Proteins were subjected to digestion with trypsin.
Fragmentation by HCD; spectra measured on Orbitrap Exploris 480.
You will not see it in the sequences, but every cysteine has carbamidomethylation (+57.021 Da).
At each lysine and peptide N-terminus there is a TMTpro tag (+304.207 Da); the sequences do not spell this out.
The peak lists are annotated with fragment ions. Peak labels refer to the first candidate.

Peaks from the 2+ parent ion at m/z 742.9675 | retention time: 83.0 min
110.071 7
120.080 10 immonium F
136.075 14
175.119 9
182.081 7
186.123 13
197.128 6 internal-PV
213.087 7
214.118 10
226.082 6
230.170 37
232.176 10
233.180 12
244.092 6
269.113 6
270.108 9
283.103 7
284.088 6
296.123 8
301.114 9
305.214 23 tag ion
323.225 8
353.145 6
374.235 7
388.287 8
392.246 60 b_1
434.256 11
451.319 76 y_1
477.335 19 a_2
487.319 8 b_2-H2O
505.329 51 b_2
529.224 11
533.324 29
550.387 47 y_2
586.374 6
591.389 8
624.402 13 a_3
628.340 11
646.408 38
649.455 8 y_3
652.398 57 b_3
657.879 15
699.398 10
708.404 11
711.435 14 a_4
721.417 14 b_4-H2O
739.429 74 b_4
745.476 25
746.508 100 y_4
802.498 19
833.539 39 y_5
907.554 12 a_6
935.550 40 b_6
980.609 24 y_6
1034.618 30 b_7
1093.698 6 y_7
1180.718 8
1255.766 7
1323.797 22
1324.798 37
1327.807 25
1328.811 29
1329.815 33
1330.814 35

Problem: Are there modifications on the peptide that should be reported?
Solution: Negative.

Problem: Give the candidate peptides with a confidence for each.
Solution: SIFSPVVK, high, 99%